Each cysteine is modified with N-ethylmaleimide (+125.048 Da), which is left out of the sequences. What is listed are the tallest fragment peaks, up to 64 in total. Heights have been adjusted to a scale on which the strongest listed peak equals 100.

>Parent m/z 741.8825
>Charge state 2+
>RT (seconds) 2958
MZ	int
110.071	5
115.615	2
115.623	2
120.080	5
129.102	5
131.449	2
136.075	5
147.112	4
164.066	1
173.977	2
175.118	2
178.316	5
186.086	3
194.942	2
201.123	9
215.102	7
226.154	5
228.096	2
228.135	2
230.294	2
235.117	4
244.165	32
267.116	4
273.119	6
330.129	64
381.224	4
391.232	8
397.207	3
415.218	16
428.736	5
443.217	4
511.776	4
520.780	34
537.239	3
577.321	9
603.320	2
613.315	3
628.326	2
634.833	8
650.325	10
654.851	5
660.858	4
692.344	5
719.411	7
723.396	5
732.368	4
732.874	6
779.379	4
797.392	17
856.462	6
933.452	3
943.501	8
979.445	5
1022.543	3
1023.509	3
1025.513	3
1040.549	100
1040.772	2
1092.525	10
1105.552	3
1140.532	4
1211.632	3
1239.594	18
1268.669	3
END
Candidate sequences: {"VDDIPSHTNIFPK": "99%"}
Chemical formula: C67H103N17O21; Bonds covered: 11 of 12; Measured neutral mass: 1481.750 Da; Stretches of unproven order: T8-N9
Ions assigned: y1+ 147.112; y2+ 244.165; y3+ 391.232; y6+ 719.411; y7+ 856.462; y7++ 428.736; y8+ 943.501; y9+ 1040.549; y9++ 520.780; y10++ 577.321; y11+ 1268.669; y11++ 634.833; y12++ 692.344; b2+ 215.102; b3+ 330.129; b4+ 443.217; b9+ 979.445; b10+ 1092.525; b11+ 1239.594; y1-H2O+ 129.102; y2-H2O+ 226.154; y9-H2O+ 1022.543; y9-NH3+ 1023.509; y9-H2O++ 511.776; a4+ 415.218; parent-H2O++ 732.874; internal NI 228.135; internal PSHTN 537.239; internal PSHTNI 650.325; H immonium 110.071; F immonium 120.080

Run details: The study covers Yarrowia lipolytica and Rhodotorula toruloides. Recorded for this sample: strain: IFO0880; material: cells; method: label-free data-dependent acquisition, Orbitrap Fusion Lumos. Protease: trypsin. The fragments were produced by HCD.